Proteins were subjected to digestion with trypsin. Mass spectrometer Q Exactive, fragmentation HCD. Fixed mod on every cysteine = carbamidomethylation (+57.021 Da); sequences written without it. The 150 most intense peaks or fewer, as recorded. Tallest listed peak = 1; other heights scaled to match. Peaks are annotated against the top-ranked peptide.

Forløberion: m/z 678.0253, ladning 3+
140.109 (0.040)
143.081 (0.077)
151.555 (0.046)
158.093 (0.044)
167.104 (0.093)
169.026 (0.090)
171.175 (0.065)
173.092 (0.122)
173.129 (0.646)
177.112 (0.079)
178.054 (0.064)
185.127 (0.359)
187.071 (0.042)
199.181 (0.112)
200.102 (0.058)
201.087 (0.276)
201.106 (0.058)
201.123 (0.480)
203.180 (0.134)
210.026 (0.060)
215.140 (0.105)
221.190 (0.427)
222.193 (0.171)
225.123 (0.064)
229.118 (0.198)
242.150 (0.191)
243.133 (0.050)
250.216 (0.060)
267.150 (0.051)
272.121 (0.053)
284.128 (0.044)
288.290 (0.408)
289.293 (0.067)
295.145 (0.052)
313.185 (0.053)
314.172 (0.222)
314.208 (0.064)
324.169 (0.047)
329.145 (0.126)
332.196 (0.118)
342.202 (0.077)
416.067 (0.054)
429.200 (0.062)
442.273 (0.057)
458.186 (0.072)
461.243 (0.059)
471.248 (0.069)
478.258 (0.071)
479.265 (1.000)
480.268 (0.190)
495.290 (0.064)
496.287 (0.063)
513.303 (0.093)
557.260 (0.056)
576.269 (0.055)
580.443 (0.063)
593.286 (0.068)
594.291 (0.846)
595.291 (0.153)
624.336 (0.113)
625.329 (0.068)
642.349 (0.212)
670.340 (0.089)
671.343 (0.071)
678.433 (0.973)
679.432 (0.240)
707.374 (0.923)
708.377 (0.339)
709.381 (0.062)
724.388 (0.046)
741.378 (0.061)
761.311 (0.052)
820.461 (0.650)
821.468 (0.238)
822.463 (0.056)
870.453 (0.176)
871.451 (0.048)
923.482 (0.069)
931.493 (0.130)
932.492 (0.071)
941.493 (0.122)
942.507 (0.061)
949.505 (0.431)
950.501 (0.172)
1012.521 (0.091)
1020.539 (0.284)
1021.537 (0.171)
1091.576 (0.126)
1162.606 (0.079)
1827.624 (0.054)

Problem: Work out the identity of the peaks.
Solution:
| m/z | ion |
|---|---|
| 185.127 | y1 |
| 332.196 | y2 |
| 479.265 | y3 |
| 594.291 | y4 |
| 707.374 | y5 |
| 820.461 | y6 |
| 949.505 | y7 |
| 1020.539 | y8 |
| 1091.576 | y9 |
| 1162.606 | y10 |
| 201.123 | b2 |
| 314.208 | b3 |
| 513.303 | b5 |
| 642.349 | b6 |
| 870.453 | b8 |
| 941.493 | b9 |
| 1012.521 | b10 |
| 931.493 | y7-H2O |
| 495.290 | b5-H2O |
| 624.336 | b6-H2O |
| 923.482 | b9-H2O |
| 173.129 | a2 |
| 143.081 | internal AA |
| 173.092 | internal AE-CO |
| 187.071 | internal DA |
| 200.102 | internal QA |
| 201.087 | internal AE |
| 215.140 | internal EI-CO |
| 225.123 | internal EI-H2O |
| 229.118 | internal ID |
| 242.150 | internal IQ |
| 243.133 | internal EI |
| 267.150 | internal FF-CO |
| 295.145 | internal FF |
| 313.185 | internal IQA |
| 314.172 | internal AEI |
| 329.145 | internal QAE |
| 342.202 | internal LID |
| 429.200 | internal AEID |
| 471.248 | internal ELID |
| 480.268 | y3 isotope |
| 595.291 | y4 isotope |
| 708.377 | y5 isotope |
| 709.381 | y5 2nd isotope |
| 821.468 | y6 isotope |
| 871.451 | b8 isotope |
| 932.492 | y7-H2O isotope |
| 950.501 | y7 isotope |
| 1021.537 | y8 isotope |

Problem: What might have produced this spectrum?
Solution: {"TVIQAEIDAAAELIDFFR[Label:13C(6)15N(4)]": "secure, 99%"}